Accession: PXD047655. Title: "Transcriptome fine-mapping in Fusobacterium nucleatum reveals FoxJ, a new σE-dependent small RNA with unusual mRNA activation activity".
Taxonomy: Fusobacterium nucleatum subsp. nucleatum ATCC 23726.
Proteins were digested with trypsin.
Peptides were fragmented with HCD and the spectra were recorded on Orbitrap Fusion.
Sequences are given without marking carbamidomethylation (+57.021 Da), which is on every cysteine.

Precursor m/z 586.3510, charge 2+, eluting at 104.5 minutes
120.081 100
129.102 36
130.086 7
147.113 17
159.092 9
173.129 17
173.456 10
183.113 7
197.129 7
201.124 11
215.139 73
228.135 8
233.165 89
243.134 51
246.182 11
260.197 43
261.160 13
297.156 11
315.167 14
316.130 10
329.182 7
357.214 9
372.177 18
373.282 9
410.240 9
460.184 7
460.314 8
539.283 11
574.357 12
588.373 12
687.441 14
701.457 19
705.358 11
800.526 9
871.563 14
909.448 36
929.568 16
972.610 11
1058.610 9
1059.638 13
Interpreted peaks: 215.139 a2 | 243.134 b2 | 260.197 y2 | 297.156 internal-LNS-H2O | 315.167 internal-LNS | 372.177 b3 | 373.282 y3 | 460.314 y4 | 574.357 y5 | 687.441 y6 | 800.526 y7 | 929.568 y8 | 1058.610 y9
Best hit: LEELLNSIKI (near certain, 99%)
Modified residues: none; Formula: C53H94N12O17; Monoisotopic mass: 1170.6860 Da; Explained intensity: 36%; Backbone bonds with an ion: 8 of 9; From protein: Oligoendopeptidase, M3 family (HMPREF0397_0887, D5RCF2); Location: 550-559; Taxon: Fusobacterium nucleatum; Precursor neutral mass: 1170.687 Da